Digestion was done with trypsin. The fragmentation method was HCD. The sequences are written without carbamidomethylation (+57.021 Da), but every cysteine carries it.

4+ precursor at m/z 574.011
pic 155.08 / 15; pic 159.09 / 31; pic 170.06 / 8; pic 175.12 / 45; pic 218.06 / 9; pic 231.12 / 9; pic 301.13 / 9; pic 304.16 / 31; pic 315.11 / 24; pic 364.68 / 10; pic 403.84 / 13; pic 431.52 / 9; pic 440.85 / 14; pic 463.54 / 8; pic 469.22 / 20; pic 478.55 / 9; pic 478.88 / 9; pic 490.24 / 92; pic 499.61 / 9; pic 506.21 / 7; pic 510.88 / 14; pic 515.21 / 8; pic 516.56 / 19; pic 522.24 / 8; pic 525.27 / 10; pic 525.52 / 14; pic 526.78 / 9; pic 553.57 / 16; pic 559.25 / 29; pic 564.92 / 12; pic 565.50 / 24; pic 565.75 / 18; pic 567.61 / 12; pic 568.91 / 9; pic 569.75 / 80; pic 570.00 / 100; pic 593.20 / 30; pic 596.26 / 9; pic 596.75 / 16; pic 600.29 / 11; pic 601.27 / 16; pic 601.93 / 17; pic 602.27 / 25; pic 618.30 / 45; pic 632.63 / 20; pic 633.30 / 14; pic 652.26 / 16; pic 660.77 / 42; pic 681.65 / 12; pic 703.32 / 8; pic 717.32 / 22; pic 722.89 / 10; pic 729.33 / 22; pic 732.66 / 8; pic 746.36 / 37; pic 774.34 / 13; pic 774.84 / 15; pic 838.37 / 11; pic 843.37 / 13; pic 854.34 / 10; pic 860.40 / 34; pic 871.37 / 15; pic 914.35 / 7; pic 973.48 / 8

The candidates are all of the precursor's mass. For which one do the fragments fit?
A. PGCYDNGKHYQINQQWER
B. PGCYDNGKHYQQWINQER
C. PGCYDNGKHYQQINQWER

Option: A; peptide: PGCYDNGKHYQINQQWER. Matching b and y ions: 23 for A, 12 for B and 17 for C.

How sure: 99%
Ion assignments:
* 155.08 = b_2
* 159.09 = imm(W)
* 175.12 = y_1
* 218.06 = internal-GC
* 301.13 = internal-HY
* 304.16 = y_2
* 315.11 = b_3
* 364.68 = y_5-H2O++
* 440.85 = b_11+++
* 478.55 = b_12+++
* 478.88 = b_12+++ 13C
* 490.24 = y_3
* 506.21 = b_9-H2O++
* 515.21 = b_9++
* 516.56 = b_13+++
* 559.25 = b_14+++
* 567.61 = y_13+++
* 569.75 = precursor-NH3++++
* 570.00 = precursor-NH3++++ 13C
* 593.20 = b_5
* 596.75 = b_10++
* 600.29 = y_4-H2O
* 601.27 = y_4-NH3
* 601.93 = b_15+++
* 602.27 = b_15+++ 13C
* 618.30 = y_4
* 652.26 = b_11-NH3++
* 660.77 = b_11++
* 717.32 = b_12++
* 729.33 = y_5-NH3
* 732.66 = y_17+++
* 746.36 = y_5
* 774.34 = b_13++
* 774.84 = b_13++ 13C
* 838.37 = b_14++
* 843.37 = y_6-NH3
* 860.40 = y_6
* 973.48 = y_7